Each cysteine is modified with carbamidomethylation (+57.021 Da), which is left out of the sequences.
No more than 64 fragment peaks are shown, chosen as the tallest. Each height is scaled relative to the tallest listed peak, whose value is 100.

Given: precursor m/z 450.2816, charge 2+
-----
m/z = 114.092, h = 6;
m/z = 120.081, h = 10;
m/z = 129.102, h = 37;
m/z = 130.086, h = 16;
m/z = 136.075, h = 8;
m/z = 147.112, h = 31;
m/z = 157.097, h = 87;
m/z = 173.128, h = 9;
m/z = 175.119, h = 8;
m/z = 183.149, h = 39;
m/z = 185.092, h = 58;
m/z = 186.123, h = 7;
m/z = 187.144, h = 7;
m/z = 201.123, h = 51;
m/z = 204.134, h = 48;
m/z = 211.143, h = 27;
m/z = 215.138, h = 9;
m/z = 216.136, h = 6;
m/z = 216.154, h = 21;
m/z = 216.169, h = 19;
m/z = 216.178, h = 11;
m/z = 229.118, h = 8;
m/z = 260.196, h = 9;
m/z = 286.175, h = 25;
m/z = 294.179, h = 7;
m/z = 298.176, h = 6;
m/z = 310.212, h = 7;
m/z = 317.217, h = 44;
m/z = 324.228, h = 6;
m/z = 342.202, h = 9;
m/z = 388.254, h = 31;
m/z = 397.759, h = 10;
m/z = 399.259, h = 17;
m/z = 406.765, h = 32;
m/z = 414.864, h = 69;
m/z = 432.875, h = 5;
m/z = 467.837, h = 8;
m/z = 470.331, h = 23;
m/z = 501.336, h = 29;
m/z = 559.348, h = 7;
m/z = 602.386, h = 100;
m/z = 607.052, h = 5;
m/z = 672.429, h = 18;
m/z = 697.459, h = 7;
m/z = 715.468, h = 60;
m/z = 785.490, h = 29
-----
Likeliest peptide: SPLTIALGK
Chance of being right: 0.99
Modifications: none | Molecular formula: C41H74N10O12 | Calculated monoisotopic mass: 898.5488 Da | Mass error: -0.1 ppm | Backbone bonds with an ion: 8 of 8 | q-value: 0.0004
Ion assignments:
-----
m/z = 114.092, h = 6, label = ?;
m/z = 120.081, h = 10, label = ?;
m/z = 129.102, h = 37, label = y1-18;
m/z = 130.086, h = 16, label = y1-17;
m/z = 136.075, h = 8, label = ?;
m/z = 147.112, h = 31, label = y1;
m/z = 157.097, h = 87, label = a2;
m/z = 173.128, h = 9, label = ?;
m/z = 175.119, h = 8, label = ?;
m/z = 183.149, h = 39, label = internal-PL-28;
m/z = 185.092, h = 58, label = b2;
m/z = 186.123, h = 7, label = y2-18;
m/z = 187.144, h = 7, label = internal-LT-28;
m/z = 201.123, h = 51, label = ?;
m/z = 204.134, h = 48, label = y2;
m/z = 211.143, h = 27, label = internal-PL;
m/z = 215.138, h = 9, label = internal-LT;
m/z = 216.136, h = 6, label = ?;
m/z = 216.154, h = 21, label = ?;
m/z = 216.169, h = 19, label = ?;
m/z = 216.178, h = 11, label = ?;
m/z = 229.118, h = 8, label = ?;
m/z = 260.196, h = 9, label = ?;
m/z = 286.175, h = 25, label = internal-TIA;
m/z = 294.179, h = 7, label = ?;
m/z = 298.176, h = 6, label = b3;
m/z = 310.212, h = 7, label = ?;
m/z = 317.217, h = 44, label = y3;
m/z = 324.228, h = 6, label = ?;
m/z = 342.202, h = 9, label = ?;
m/z = 388.254, h = 31, label = y4;
m/z = 397.759, h = 10, label = y8-18^2;
m/z = 399.259, h = 17, label = internal-LTIA;
m/z = 406.765, h = 32, label = y8^2;
m/z = 414.864, h = 69, label = ?;
m/z = 432.875, h = 5, label = ?;
m/z = 467.837, h = 8, label = ?;
m/z = 470.331, h = 23, label = ?;
m/z = 501.336, h = 29, label = y5;
m/z = 559.348, h = 7, label = ?;
m/z = 602.386, h = 100, label = y6;
m/z = 607.052, h = 5, label = ?;
m/z = 672.429, h = 18, label = ?;
m/z = 697.459, h = 7, label = y7-18;
m/z = 715.468, h = 60, label = y7;
m/z = 785.490, h = 29, label = ?
-----

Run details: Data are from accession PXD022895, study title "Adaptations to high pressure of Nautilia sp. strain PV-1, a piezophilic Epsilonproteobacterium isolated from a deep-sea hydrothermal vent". Origin (species): Nautilia sp. PV-1. Peptides were generated by digestion with trypsin. Spectra from Q Exactive HF.